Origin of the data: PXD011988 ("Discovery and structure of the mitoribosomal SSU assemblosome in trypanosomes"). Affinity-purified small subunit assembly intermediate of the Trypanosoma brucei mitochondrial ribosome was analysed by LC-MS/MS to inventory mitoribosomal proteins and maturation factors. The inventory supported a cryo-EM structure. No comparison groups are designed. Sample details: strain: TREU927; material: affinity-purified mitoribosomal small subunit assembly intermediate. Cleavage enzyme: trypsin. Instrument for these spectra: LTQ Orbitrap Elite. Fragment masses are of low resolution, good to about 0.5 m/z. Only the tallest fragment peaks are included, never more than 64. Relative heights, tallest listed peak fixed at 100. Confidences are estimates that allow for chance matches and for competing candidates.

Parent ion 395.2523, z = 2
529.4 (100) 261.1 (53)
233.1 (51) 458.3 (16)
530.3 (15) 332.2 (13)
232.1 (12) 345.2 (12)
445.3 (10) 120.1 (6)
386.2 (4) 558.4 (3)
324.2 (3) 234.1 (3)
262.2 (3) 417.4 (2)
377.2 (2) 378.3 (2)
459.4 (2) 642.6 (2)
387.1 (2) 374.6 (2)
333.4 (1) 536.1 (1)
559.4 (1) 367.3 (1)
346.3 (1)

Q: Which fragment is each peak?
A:
  232.1 y2
  233.1 a2
  261.1 b2
  332.2 b3
  345.2 y3
  386.2 prec-H2O 2+
  417.4 a4
  445.3 b4
  458.3 y4
  459.4 y4 isotope
  529.4 y5
  530.3 y5 isotope
  558.4 b5
  559.4 b5 isotope

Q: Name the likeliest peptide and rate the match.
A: FLALLGR
Estimated confidence: near certain, 99%

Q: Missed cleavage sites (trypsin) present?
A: No.

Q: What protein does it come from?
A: Mitochondrial RNA binding complex 1 subunit (Tb04.1D20.380, Q57Y19), residues 395 to 401; it is shared, with other genes numbering 1.